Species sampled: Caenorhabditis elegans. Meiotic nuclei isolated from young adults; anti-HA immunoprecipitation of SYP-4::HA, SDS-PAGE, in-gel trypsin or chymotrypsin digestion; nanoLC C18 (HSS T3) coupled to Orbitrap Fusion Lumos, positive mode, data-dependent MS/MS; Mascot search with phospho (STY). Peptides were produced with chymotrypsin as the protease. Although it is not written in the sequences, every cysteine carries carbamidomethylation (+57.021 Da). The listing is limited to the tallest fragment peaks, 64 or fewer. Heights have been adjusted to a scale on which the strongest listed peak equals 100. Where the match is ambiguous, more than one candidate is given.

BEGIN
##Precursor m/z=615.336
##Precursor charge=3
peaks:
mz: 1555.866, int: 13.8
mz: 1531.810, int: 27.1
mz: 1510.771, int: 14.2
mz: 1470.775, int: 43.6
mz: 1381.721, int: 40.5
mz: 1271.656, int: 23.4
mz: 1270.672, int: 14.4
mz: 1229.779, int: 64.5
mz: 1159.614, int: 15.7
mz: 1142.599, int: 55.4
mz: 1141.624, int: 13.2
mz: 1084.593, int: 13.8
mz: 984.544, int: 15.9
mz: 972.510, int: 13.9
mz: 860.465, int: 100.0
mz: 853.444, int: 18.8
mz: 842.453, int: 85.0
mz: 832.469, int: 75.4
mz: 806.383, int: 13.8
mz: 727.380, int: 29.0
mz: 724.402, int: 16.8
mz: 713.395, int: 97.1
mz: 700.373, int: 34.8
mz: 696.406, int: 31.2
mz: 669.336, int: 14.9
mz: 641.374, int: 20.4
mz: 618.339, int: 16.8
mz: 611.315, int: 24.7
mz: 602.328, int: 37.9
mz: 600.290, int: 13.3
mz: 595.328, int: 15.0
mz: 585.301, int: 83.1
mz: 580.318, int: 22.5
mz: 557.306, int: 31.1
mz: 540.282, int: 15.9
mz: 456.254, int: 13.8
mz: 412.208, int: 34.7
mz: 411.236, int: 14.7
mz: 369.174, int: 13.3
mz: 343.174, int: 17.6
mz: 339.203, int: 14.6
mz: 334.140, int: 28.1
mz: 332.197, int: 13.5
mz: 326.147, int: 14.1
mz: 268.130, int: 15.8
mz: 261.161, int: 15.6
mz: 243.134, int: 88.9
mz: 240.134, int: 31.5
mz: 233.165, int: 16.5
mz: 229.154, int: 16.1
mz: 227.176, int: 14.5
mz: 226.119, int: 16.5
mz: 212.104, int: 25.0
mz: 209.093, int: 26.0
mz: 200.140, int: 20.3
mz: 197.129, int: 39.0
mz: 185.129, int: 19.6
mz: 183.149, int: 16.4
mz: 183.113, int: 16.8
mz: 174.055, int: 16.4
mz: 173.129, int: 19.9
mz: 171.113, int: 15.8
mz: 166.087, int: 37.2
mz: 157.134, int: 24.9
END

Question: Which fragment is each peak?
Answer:
984.544  y9
343.174  b3 +ARD
456.254  b4 +L
585.301  b5 +E
713.395  b6 +K
860.465  b7 +F
1142.599  b10 +PNA
700.373  b12++ +KE
1470.775  b13 +A
243.134  y2-H2O
557.306  y10-H2O++
326.147  b3-NH3
842.453  b7-H2O
1381.721  b12-H2O
727.380  b13-NH3++
832.469  a7
157.134  int AL-CO
185.129  int AL
200.140  int AK
212.104  int PN
411.236  int PNAK
540.282  int PNAKE
611.315  int PNAKEA

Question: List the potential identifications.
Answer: {"ARDLEKFPNAKEALEL": 0.99}

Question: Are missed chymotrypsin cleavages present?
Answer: The missed-cleavage count is 2, with no cut after L4 and L14.

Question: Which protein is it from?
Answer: ATPase family AAA domain-containing protein 3 (atad-3, Q20748), residues 59 to 74.

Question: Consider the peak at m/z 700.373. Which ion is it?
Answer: Peak at m/z 700.373, assigned b12++: the first 12 residues (ARDLEKFPNAKE), charge 2+.